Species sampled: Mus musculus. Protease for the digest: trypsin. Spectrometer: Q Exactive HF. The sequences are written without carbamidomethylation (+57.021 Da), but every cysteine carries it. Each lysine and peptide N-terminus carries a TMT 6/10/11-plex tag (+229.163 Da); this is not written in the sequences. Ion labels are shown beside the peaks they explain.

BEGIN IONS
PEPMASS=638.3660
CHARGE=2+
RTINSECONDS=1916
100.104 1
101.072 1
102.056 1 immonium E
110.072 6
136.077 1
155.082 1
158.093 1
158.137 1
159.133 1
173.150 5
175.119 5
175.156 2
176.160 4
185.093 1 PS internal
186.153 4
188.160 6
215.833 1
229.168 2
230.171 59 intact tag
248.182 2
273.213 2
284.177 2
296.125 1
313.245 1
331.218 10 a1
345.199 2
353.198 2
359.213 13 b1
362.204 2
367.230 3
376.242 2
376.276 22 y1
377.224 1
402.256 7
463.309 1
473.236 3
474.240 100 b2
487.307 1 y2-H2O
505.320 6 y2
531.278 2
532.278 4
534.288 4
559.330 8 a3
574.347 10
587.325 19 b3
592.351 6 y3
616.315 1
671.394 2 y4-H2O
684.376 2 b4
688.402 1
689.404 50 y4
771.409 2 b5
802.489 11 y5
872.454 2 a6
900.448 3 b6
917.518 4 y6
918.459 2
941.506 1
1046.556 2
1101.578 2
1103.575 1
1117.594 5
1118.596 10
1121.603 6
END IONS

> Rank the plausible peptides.
EDIPSEK
Est. probability: 99%

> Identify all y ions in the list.
y1, y2, y3, y4, y5 and y6.